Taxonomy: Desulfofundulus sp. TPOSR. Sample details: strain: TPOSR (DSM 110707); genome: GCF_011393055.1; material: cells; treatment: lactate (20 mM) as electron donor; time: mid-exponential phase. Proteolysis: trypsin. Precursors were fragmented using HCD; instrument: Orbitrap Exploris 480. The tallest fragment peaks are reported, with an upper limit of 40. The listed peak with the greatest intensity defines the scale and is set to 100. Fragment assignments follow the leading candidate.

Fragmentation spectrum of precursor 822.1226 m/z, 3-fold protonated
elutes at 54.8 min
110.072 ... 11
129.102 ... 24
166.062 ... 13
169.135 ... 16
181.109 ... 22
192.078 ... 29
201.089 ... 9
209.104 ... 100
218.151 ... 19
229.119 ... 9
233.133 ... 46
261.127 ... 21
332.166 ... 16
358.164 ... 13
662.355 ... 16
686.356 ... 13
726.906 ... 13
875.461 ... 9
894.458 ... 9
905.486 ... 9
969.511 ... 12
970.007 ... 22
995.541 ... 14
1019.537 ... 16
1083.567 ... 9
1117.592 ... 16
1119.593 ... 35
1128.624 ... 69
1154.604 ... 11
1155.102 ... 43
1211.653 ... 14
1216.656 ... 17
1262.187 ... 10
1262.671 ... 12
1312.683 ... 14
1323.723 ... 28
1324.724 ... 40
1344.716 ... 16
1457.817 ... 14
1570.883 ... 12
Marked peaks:
y2+ +AK	218.151
y8+	875.461
y10+ +LE	1117.592
y11+ +V	1216.656
y12+ +Q	1344.716
y13+ +L	1457.817
y14+ +L	1570.883
y20++	1128.624
b2+ +AH	209.104
b8+	894.458
y1-H2O+	129.102
a2+	181.109
int LED	358.164
int PDVFNI	686.356
Imm-H	110.072
Candidates:
  AHPDVFNILLQVLEDGRLTDAK [90%]
Mods: none; Calculated mass: 2463.3122 Da; Error: +13.7 ppm; Precursor neutral mass: 2463.346 Da; Order taken from the database: A1-H2, P3-I8, L13-E14, D15-D20, A21-K22